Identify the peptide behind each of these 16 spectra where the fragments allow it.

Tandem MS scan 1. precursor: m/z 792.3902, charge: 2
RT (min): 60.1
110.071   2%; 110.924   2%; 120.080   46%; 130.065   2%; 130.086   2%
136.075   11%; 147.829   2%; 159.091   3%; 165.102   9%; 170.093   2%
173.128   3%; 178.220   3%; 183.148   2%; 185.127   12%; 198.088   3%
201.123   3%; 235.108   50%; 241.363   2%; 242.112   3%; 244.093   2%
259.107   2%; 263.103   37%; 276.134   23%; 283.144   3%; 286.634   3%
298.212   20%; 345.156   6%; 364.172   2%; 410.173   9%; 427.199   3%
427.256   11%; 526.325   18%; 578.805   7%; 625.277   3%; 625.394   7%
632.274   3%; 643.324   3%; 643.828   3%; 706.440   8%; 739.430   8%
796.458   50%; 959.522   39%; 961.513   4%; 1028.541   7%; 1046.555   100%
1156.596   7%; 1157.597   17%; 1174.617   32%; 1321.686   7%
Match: DFFQSYGNVVELR[+10.0083]
Confidence in the match: 99%
Elemental formula: C66[13C]6H104N14[15N]4O22
Calculated mass: 1582.7655 Da
Error: +0.2 ppm
Share of listed intensity explained: 85%
Source protein: Ras GTPase-activating protein-binding protein 1 (G3BP1, Q13283)
Observed mass: 1582.766 Da
Peak identities:
185.127,y1+
298.212,y2+
427.256,y3+
526.325,y4+
625.394,y5+
739.430,y6+
796.458,y7+
959.522,y8+
1046.555,y9+
1174.617,y10+
1321.686,y11+
263.103,b2+
410.173,b3+
1028.541,y9-H2O+
1156.596,y10-H2O+
1157.597,y10-NH3+
578.805,y10-H2O++
235.108,a2+
276.134,internal FQ
120.080,imm. F
136.075,imm. Y

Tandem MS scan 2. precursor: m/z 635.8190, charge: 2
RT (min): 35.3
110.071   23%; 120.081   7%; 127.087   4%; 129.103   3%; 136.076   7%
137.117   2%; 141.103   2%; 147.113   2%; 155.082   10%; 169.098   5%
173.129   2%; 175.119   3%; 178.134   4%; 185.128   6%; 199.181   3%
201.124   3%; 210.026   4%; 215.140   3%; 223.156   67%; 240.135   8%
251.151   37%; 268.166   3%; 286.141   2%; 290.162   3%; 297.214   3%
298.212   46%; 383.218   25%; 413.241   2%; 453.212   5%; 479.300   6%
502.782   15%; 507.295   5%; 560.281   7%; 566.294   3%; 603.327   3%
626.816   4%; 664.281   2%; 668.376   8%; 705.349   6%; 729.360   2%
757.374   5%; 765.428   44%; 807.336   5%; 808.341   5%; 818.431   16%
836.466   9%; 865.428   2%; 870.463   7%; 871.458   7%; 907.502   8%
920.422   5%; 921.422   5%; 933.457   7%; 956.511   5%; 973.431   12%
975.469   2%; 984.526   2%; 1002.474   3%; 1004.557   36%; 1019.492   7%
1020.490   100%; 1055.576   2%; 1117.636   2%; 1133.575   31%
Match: HISDLYEDLR[+10.0083]
Confidence in the match: 99%
Elemental formula: C49[13C]6H85N11[15N]4O19
Calculated mass: 1269.6229 Da
Error: +0.4 ppm
Share of listed intensity explained: 56%
Source protein: Plectin (PLEC, Q15149)
Observed mass: 1269.623 Da
Peak identities:
185.128,y1+
298.212,y2+
413.241,y3+
705.349,y5+
818.431,y6+
933.457,y7+
1020.490,y8+
1133.575,y9+
251.151,b2+
453.212,b4+
566.294,b5+
729.360,b6+
973.431,b8+
1002.474,y8-H2O+
223.156,a2+
626.816,prec-H2O++
173.129,internal IS-CO
201.124,internal IS
110.071,imm. H
136.076,imm. Y

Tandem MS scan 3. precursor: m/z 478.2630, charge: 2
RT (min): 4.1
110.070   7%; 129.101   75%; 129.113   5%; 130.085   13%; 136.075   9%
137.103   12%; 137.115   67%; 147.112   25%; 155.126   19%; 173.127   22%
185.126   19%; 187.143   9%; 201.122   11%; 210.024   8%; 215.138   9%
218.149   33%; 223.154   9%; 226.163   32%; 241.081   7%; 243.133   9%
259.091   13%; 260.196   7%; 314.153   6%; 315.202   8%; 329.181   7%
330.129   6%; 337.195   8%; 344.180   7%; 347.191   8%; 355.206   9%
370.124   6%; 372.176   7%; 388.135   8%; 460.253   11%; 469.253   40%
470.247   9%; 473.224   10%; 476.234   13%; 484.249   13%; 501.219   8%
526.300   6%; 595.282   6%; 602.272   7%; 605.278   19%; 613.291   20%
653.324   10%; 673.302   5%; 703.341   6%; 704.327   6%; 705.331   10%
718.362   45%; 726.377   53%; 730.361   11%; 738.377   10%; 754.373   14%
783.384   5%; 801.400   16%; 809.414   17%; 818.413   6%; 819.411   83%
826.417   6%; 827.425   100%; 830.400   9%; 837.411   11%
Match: ASSLIEEAK[+8.0142]
Confidence in the match: 55%
Observed mass: 954.511 Da
Peak identities:
155.126,y1+
226.163,y2+
355.206,y3+
484.249,y4+
730.361,b7+
801.400,b8+
137.115,y1-H2O+
337.195,y3-H2O+
783.384,b8-H2O+
469.253,prec-H2O++

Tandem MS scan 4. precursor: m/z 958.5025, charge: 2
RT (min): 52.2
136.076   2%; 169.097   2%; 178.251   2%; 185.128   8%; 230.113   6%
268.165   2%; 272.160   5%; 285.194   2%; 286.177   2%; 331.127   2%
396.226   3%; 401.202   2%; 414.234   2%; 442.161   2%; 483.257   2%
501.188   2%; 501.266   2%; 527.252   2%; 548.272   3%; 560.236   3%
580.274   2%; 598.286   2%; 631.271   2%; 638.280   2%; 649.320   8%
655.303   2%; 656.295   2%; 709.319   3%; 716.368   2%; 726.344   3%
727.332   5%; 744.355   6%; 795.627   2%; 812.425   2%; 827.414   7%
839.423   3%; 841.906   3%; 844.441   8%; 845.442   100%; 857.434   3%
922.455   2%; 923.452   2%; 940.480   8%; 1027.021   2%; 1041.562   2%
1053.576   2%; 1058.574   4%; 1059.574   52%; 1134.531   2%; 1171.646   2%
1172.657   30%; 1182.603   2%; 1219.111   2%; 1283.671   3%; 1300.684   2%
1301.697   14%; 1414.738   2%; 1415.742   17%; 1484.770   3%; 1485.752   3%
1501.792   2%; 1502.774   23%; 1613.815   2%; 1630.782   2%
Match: LATQSNEITIPVTFESR[+10.0083]
Confidence in the match: 99%
Elemental formula: C77[13C]6H136N18[15N]4O29
Calculated mass: 1914.9926 Da
Error: -1.1 ppm
Share of listed intensity explained: 79%
Source protein: Heat shock protein beta-1 (HSPB1, P04792)
Observed mass: 1914.990 Da
Peak identities:
272.160,y2+
401.202,y3+
548.272,y4+
649.320,y5+
845.442,y7+
1059.574,y9+
1172.657,y10+
1301.697,y11+
1415.742,y12+
1502.774,y13+
185.128,b2+
286.177,b3+
414.234,b4+
501.266,b5+
744.355,b7+
857.434,b8+
1041.562,y9-H2O+
1484.770,y13-H2O+
1485.752,y13-NH3+
1613.815,y14-NH3+
268.165,b3-H2O+
396.226,b4-H2O+
483.257,b5-H2O+
598.286,b6-NH3+
726.344,b7-H2O+
727.332,b7-NH3+
839.423,b8-H2O+
940.480,b9-H2O+
230.113,internal TQ
331.127,internal SNE

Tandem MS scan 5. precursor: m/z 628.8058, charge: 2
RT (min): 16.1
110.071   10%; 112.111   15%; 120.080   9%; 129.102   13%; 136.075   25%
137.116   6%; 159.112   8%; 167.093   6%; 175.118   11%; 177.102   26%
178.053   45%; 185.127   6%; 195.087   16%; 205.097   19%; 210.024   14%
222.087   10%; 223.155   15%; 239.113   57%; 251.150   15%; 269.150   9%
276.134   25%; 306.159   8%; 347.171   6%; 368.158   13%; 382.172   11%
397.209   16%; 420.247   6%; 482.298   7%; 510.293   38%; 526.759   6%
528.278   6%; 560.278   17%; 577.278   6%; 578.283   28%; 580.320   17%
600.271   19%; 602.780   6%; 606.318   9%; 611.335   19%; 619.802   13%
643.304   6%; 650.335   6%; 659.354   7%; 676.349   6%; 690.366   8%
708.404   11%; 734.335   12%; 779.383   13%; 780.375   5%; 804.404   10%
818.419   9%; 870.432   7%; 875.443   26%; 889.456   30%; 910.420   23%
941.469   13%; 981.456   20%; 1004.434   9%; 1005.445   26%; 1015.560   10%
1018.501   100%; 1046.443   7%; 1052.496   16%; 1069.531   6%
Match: THEAQIQE[+14.0157]MR
Confidence in the match: 80%
Observed mass: 1255.597 Da
Peak identities:
175.118,y1+
306.159,y2+
577.278,y4+
690.366,y5+
818.419,y6+
889.456,y7+
1018.501,y8+
578.283,y9++
239.113,b2+
368.158,b3+
619.802,prec-H2O++
110.071,imm. H

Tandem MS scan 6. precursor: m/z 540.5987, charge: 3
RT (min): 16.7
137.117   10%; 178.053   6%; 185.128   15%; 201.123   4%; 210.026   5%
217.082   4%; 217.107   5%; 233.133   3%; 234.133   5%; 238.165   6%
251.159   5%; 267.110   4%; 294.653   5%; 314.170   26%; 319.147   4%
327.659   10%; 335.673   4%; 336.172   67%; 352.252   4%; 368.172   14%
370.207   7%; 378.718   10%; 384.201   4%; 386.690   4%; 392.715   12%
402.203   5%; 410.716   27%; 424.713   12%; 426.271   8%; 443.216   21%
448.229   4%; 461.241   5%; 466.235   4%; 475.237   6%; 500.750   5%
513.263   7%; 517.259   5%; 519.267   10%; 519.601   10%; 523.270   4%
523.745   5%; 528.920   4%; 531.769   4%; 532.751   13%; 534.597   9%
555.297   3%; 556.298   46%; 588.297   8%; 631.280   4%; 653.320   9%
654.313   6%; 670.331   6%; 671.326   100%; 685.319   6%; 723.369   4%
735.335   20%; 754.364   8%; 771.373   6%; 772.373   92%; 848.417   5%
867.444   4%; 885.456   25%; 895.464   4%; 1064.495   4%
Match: NK[+8.0142]HEAM[+15.9949]ITDLEER[+10.0083]
Confidence in the match: 99%
Elemental formula: C53[13C]12H108N14[15N]6O25S
Calculated mass: 1618.7740 Da
Error: +0.2 ppm
Share of listed intensity explained: 66%
Source protein: Myosin-9 (MYH9, P35579)
Observed mass: 1618.774 Da
Peak identities:
185.128,y1+
314.170,y2+
443.216,y3+
556.298,y4+
671.326,y5+
772.373,y6+
386.690,y6++
885.456,y7+
685.319,y11++
251.159,b2+
517.259,b4+
588.297,b5+
294.653,b5++
735.335,b6+
368.172,b6++
848.417,b7+
424.713,b7++
475.237,b8++
1064.495,b9+
532.751,b9++
653.320,y5-H2O+
754.364,y6-H2O+
867.444,y7-H2O+
234.133,b2-NH3+
370.207,b3-H2O+
466.235,b8-H2O++
523.745,b9-H2O++
519.267,prec-CH4SO+++
534.597,prec-H2O+++
217.082,internal TD
267.110,internal HE
519.601,prec-CH4SO+++ 13C

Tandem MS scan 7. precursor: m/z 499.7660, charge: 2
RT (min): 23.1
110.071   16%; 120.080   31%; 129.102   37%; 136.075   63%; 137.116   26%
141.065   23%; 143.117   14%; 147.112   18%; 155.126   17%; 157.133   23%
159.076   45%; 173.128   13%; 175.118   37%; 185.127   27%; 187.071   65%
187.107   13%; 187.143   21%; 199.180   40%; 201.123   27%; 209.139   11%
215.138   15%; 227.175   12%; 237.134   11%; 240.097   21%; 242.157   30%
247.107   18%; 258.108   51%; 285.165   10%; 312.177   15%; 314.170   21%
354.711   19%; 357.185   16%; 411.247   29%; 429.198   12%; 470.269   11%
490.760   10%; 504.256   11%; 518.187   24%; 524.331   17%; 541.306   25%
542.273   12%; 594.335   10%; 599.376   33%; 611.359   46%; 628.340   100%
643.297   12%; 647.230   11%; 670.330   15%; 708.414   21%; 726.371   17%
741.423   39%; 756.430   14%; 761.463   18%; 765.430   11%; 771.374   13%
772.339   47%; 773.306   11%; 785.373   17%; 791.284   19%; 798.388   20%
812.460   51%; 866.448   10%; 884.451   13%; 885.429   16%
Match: GEALSALDSK[+8.0142]
Confidence in the match: 99%
Elemental formula: C35[13C]6H71N9[15N]2O17
Calculated mass: 997.5171 Da
Error: +0.3 ppm
Share of listed intensity explained: 35%
Source protein: Vesicle-trafficking protein SEC22b (SEC22B, O75396)
Observed mass: 997.517 Da
Peak identities:
155.126,y1+
242.157,y2+
357.185,y3+
470.269,y4+
541.306,y5+
628.340,y6+
741.423,y7+
812.460,y8+
187.071,b2+
258.108,b3+
137.116,y1-H2O+
240.097,b3-H2O+
159.076,a2+
490.760,prec-H2O++
314.170,internal EAL

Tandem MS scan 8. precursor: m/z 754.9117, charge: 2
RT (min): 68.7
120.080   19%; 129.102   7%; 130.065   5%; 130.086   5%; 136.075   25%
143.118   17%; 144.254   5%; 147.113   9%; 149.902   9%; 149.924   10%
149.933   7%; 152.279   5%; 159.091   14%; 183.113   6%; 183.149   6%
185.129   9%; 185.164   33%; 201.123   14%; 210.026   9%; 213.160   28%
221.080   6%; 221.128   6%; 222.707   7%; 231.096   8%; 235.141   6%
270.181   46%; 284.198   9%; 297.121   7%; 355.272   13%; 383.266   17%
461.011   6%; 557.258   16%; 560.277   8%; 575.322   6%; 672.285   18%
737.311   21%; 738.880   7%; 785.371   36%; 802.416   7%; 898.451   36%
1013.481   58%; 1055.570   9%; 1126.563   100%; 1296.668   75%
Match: LVGILDILDEENR[+10.0083]
Confidence in the match: 99%
Elemental formula: C59[13C]6H111N13[15N]4O23
Calculated mass: 1507.8121 Da
Error: -2.2 ppm
Share of listed intensity explained: 64%
Source protein: Unconventional myosin-VI (MYO6, Q9UM54)
Observed mass: 1507.809 Da
Peak identities:
185.129,y1+
557.258,y4+
672.285,y5+
785.371,y6+
898.451,y7+
1013.481,y8+
1126.563,y9+
1296.668,y11+
213.160,b2+
270.181,b3+
383.266,b4+
185.164,a2+
355.272,a4+
284.198,internal GIL

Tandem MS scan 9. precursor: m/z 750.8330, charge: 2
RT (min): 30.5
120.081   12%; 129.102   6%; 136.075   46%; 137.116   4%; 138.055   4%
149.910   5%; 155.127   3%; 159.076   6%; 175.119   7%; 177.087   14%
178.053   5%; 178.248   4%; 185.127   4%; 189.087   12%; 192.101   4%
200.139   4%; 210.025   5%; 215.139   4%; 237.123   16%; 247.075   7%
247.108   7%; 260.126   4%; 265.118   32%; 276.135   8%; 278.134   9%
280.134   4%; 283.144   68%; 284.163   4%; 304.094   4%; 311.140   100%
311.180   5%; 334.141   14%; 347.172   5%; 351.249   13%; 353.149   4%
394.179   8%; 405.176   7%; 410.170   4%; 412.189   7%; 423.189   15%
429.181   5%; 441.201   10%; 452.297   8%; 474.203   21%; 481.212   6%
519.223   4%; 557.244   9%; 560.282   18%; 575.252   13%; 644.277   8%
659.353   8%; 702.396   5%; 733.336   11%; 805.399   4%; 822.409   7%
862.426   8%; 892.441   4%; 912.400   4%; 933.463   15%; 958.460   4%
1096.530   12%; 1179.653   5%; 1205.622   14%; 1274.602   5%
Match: MDGTYAC[+57.0215]SYTPVK[+8.0142]
Confidence in the match: 99%
Elemental formula: C58[13C]6H97N13[15N]2O22S2
Calculated mass: 1499.6516 Da
Error: -0.1 ppm
Share of listed intensity explained: 18%
Source protein: Filamin-B (FLNB, O75369)
Observed mass: 1499.651 Da
Peak identities:
155.127,y1+
351.249,y3+
452.297,y4+
702.396,y6+
862.426,y7+
933.463,y8+
1096.530,y9+
247.075,b2+
304.094,b3+
137.116,y1-H2O+
136.075,imm. Y

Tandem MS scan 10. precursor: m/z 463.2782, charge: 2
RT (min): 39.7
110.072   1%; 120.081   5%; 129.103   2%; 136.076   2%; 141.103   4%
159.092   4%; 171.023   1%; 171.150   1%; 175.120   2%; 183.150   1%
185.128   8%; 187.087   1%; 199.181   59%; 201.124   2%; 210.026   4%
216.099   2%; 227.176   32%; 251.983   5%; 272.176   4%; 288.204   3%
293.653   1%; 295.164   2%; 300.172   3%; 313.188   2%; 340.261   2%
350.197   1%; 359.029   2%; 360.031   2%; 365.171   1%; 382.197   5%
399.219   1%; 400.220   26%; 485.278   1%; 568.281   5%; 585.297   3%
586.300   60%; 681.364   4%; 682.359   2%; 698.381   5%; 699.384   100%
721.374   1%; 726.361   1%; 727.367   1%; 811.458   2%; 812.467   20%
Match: LLLWSQR[+10.0083]
Confidence in the match: 99%
Elemental formula: C37[13C]6H70N8[15N]4O10
Calculated mass: 924.5421 Da
Error: -0.2 ppm
Share of listed intensity explained: 82%
Source protein: Plectin (PLEC, Q15149)
Observed mass: 924.542 Da
Peak identities:
185.128,y1+
313.188,y2+
400.220,y3+
586.300,y4+
293.653,y4++
699.384,y5+
350.197,y5++
812.467,y6+
227.176,b2+
340.261,b3+
682.359,y5-NH3+
199.181,a2+
216.099,internal SQ
272.176,internal LW-CO
300.172,internal LW
159.092,imm. W

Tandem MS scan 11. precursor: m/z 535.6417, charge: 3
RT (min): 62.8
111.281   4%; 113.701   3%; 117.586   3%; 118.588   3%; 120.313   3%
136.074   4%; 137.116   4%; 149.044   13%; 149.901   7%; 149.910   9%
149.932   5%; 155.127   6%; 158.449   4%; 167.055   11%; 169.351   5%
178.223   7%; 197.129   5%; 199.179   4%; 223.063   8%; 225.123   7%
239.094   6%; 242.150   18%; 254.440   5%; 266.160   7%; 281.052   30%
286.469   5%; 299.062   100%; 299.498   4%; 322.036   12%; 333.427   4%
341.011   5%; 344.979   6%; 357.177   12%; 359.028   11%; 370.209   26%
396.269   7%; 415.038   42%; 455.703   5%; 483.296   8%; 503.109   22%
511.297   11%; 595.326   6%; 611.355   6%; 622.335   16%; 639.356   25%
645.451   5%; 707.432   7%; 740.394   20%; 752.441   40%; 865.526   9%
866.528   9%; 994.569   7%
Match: IQQLQEILQDLQK[+8.0142]
Confidence in the match: 99%
Elemental formula: C64[13C]6H121N17[15N]2O23
Calculated mass: 1603.9025 Da
Error: +0.5 ppm
Share of listed intensity explained: 39%
Source protein: Ankycorbin (RAI14, Q9P0K7)
Observed mass: 1603.903 Da
Peak identities:
155.127,y1+
396.269,y3+
511.297,y4+
639.356,y5+
752.441,y6+
865.526,y7+
994.569,y8+
242.150,b2+
370.209,b3+
483.296,b4+
611.355,b5+
740.394,b6+
137.116,y1-H2O+
266.160,y2-NH3+
622.335,y5-NH3+
225.123,b2-NH3+
357.177,internal LQD
866.528,y7+ 13C

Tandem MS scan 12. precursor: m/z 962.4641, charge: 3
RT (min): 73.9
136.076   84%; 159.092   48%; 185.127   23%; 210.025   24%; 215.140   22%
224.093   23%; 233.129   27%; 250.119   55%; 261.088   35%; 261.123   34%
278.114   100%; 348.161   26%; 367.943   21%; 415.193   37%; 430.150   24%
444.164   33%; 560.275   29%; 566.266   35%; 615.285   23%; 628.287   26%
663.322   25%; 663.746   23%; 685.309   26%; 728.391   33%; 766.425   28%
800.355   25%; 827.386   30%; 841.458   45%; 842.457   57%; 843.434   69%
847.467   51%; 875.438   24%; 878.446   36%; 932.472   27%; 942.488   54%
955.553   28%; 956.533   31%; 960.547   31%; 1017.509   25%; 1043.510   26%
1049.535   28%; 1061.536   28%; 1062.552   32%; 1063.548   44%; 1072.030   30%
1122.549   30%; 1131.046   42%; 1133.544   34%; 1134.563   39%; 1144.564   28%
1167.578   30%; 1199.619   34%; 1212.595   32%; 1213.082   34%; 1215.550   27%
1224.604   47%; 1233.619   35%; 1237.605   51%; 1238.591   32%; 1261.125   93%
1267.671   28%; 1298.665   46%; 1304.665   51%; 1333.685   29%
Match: NYSPYYNTIDDLKDQIVDLTVGN[-17.0265]NK
Confidence in the match: 20%
Other candidates: NYSPYYNTIDDLKDQIVDLTVGNN[-17.0265]K (prob. 20%)
The peaks do not settle the modification site.
Observed mass: 2884.370 Da
Peak identities for the first candidate:
415.193,y4+
728.391,y7+
942.488,y9+
1298.665,y12+
1049.535,y19++
1212.595,y21++
1261.125,y22++
278.114,b2+
1122.549,y20-NH3++
261.088,b2-NH3+
250.119,a2+
136.076,imm. Y

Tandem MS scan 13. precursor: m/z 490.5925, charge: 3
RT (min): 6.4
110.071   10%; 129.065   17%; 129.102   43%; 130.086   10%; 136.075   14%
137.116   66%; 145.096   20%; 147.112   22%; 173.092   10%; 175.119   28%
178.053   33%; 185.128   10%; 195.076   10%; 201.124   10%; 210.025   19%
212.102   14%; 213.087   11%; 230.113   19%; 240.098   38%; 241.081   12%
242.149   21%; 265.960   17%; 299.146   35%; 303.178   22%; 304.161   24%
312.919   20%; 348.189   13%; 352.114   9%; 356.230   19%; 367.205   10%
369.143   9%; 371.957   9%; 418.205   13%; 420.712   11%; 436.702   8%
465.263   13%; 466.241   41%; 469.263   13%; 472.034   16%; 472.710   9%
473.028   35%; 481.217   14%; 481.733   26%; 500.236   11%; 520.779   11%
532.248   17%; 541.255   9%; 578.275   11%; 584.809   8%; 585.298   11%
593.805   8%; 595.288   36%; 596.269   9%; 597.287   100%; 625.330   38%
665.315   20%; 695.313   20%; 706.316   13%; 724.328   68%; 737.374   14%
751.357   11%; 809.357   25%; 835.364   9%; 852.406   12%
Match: M[+15.9949]K[+8.0142]QEPVK[+8.0142]PEEGR[+10.0083]
Confidence in the match: 99%
Elemental formula: C42[13C]18H102N10[15N]8O21S
Calculated mass: 1468.7554 Da
Error: +0.2 ppm
Share of listed intensity explained: 21%
Source protein: Transforming protein RhoA (RHOA, P61586)
Observed mass: 1468.756 Da
Peak identities:
185.128,y1+
242.149,y2+
500.236,y4+
597.287,y5+
299.146,y5++
367.205,y6++
465.263,y8++
541.255,b4+
737.374,b6+
520.779,y9-H2O++
584.809,y10-H2O++
585.298,y10-NH3++
469.263,prec-CH4SO+++

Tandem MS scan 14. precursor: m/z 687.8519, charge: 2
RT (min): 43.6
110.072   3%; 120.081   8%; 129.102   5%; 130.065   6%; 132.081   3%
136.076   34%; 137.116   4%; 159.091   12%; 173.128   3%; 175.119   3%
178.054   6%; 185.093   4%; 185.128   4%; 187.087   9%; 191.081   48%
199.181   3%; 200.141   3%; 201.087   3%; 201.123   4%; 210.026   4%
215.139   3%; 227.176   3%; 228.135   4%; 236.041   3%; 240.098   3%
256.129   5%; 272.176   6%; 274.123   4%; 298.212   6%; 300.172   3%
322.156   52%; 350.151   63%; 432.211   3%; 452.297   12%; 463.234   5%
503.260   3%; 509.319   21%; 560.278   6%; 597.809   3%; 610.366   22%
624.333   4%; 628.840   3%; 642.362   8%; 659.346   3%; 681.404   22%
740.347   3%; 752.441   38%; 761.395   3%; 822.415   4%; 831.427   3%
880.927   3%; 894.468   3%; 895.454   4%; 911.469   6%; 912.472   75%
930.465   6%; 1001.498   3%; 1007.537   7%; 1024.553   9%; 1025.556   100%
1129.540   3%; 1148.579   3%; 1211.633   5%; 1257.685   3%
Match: YWLC[+57.0215]AATGPSIK[+8.0142]
Confidence in the match: 99%
Elemental formula: C57[13C]6H95N13[15N]2O17S
Calculated mass: 1373.6893 Da
Error: -0.0 ppm
Share of listed intensity explained: 71%
Source protein: Small ribosomal subunit protein RACK1 (RACK1, P63244)
Observed mass: 1373.689 Da
Peak identities:
452.297,y4+
509.319,y5+
610.366,y6+
681.404,y7+
752.441,y8+
912.472,y9+
1025.556,y10+
1211.633,y11+
350.151,b2+
463.234,b3+
137.116,y1-H2O+
894.468,y9-H2O+
895.454,y9-NH3+
1007.537,y10-H2O+
597.809,y11-NH3++
322.156,a2+
173.128,internal SI-CO
185.093,internal PS
201.123,internal SI
256.129,internal TGP
272.176,internal WL-CO
274.123,internal LC[+57.0215]
300.172,internal WL
136.076,imm. Y
159.091,imm. W

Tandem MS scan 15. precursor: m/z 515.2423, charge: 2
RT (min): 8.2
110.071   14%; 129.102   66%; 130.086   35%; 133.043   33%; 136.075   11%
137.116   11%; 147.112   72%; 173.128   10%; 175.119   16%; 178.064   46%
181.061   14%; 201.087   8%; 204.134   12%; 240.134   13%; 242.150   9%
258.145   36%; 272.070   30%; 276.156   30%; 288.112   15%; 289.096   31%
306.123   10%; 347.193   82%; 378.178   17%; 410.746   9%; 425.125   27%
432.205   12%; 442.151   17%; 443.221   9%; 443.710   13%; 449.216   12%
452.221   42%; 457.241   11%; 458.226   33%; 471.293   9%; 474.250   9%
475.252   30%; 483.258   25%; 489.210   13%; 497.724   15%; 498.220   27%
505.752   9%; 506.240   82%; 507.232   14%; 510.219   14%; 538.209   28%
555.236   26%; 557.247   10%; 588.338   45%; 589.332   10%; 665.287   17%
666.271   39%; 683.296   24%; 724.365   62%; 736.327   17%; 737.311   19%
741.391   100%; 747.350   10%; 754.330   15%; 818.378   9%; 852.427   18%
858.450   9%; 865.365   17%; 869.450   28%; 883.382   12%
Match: C[+57.0215]QH[+15.9949]LQAEK
Confidence in the match: 90%
Elemental formula: C41H68N14O15S
Calculated mass: 1028.4709 Da
Error: -0.9 ppm
Share of listed intensity explained: 71%
Source protein: Myosin-9 (MYH9, P35579)
Observed mass: 1028.470 Da
Peak identities:
147.112,y1+
276.156,y2+
347.193,y3+
475.252,y4+
588.338,y5+
741.391,y6+
869.450,y7+
289.096,b2+
442.151,b3+
555.236,b4+
683.296,b5+
754.330,b6+
883.382,b7+
129.102,y1-H2O+
130.086,y1-NH3+
258.145,y2-H2O+
457.241,y4-H2O+
458.226,y4-NH3+
724.365,y6-NH3+
852.427,y7-NH3+
272.070,b2-NH3+
425.125,b3-NH3+
538.209,b4-NH3+
665.287,b5-H2O+
666.271,b5-NH3+
736.327,b6-H2O+
737.311,b6-NH3+
865.365,b7-H2O+
133.043,a1+
506.240,prec-H2O++
201.087,internal AE
242.150,internal LQ
110.071,imm. H

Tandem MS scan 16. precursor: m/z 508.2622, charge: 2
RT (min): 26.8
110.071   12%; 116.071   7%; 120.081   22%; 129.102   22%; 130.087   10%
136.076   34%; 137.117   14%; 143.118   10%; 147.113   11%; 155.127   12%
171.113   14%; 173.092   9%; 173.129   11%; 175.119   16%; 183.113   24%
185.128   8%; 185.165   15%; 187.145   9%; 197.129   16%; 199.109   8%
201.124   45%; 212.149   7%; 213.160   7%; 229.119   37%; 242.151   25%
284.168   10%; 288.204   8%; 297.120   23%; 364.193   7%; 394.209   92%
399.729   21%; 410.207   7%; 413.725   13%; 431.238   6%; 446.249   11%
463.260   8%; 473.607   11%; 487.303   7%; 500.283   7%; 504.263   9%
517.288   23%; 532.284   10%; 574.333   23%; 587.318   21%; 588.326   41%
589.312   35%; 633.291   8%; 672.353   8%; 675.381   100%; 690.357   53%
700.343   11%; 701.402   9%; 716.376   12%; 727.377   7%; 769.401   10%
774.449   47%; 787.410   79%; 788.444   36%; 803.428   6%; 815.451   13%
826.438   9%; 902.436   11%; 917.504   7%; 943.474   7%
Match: LDPTGTFEK[+8.0142]
Confidence in the match: 99%
Elemental formula: C39[13C]6H70N8[15N]2O16
Calculated mass: 1014.5113 Da
Error: -1.5 ppm
Share of listed intensity explained: 37%
Source protein: 2,4-dienoyl-CoA reductase [(3E)-enoyl-CoA-producing], mitochondrial (DECR1, Q16698)
Observed mass: 1014.510 Da
Peak identities:
155.127,y1+
284.168,y2+
431.238,y3+
532.284,y4+
589.312,y5+
690.357,y6+
787.410,y7+
394.209,y7++
902.436,y8+
229.119,b2+
137.117,y1-H2O+
672.353,y6-H2O+
769.401,y7-H2O+
201.124,a2+
633.291,internal PTGTFE
120.081,imm. F

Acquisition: Organism(s): Homo sapiens. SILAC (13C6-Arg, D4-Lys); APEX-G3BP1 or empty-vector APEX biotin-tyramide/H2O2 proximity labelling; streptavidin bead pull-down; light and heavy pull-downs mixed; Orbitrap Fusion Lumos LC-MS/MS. Digestion of the proteins employed trypsin. The instrument was Orbitrap Fusion Lumos, and the fragmentation method was HCD.